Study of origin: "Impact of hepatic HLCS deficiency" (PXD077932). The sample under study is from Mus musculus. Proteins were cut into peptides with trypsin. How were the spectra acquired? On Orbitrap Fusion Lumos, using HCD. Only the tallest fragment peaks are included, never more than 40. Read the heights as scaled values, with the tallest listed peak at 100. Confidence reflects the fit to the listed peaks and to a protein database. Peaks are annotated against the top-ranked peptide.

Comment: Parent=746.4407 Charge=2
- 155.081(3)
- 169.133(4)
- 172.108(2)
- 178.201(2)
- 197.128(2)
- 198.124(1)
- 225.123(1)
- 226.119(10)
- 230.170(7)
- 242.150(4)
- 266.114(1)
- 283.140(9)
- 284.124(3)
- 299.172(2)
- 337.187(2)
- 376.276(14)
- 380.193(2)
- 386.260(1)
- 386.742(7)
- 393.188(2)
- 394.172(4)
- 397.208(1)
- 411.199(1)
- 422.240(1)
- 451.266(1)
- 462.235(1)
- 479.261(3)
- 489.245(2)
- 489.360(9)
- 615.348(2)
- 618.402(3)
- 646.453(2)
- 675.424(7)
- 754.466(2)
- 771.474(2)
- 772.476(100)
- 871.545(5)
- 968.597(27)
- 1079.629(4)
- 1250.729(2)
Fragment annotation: 772.48 is y5 | 968.60 is y7 | 376.28 is y1 | 226.12 is PQ internal | 489.36 is y2 | 283.14 is QGP internal | 675.42 is y4 | 230.17 is cleaved tag | 871.55 is y6 | 1079.63 is y8-NH3 | 169.13 is PV-CO internal | 242.15 is b2 | 618.40 is y3 | 284.12 is PGE internal | 155.08 is GP internal | 197.13 is PV internal | 754.47 is y5-H2O | 380.19 is GPQP internal | 299.17 is b3 | 1250.73 is y10 | 411.20 is QGPQ internal | 266.11 is PGE-H2O internal | 397.21 is PGEI internal | 225.12 is b2-NH3 | 198.12 is PQ-CO internal | 422.24 is PQPV internal
Likeliest peptide: IQGPQPVPGEIK[TMT6plex] [almost certain]
PTMs: a TMT 6/10/11-plex tag on K12 | Calculated mass: 1490.8660 Da | Precursor error: +0.6 ppm | Cleavages seen: 9 of 11 | Protein: Mitochondrial 2-oxodicarboxylate carrier (Slc25a21, Q8BZ09) | Organism: Mus musculus | Stretches of unproven order: I1-Q2, P4-Q5